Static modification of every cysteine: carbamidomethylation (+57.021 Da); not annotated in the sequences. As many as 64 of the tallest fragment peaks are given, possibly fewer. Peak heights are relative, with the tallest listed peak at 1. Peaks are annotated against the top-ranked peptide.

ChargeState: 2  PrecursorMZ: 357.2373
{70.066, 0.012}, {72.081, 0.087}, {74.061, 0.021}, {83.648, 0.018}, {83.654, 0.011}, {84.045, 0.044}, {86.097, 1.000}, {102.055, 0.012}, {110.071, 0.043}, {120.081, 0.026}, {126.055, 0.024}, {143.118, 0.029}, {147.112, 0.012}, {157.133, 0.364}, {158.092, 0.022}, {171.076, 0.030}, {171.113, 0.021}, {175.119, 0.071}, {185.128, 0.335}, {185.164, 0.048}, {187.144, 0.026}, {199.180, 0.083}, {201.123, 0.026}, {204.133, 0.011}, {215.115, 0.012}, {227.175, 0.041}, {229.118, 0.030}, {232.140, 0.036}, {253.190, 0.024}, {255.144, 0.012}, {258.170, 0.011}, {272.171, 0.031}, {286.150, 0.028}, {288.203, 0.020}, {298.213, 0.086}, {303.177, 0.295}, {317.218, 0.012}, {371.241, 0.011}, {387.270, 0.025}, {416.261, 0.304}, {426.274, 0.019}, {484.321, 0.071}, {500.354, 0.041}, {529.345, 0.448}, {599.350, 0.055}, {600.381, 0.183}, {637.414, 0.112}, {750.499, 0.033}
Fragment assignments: y1+ 175.119; y2+ 232.140; y3+ 303.177; y4+ 416.261; y5+ 529.345; y6+ 600.381; b2+ 185.128; b3+ 298.213; y1-NH3+ 158.092; y2-NH3+ 215.115; y3-NH3+ 286.150; a2+ 157.133; int(LL-CO) 199.180; int(LL) 227.175; immonium L/I 86.097
Proposed peptide: LALLAGR (high)
Modified residues: none
Precursor mass error: +0.7 ppm
Matched intensity: 77%
Bonds covered: 6 of 6
Precursor neutral mass: 712.460 Da
Residues whose order the peaks leave open: none

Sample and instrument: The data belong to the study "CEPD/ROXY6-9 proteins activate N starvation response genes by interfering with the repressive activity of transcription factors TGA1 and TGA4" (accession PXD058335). This sample is of Arabidopsis thaliana origin. Sample details: strain: Col-0; material: root; treatment: biotin 150 µM, 1 h; extract: streptavidin pull-down of biotinylated proteins. The sample was digested using trypsin. Measured on Q Exactive HF. Where isotope peaks gave a fragment's charge, it was converted to its singly charged m/z.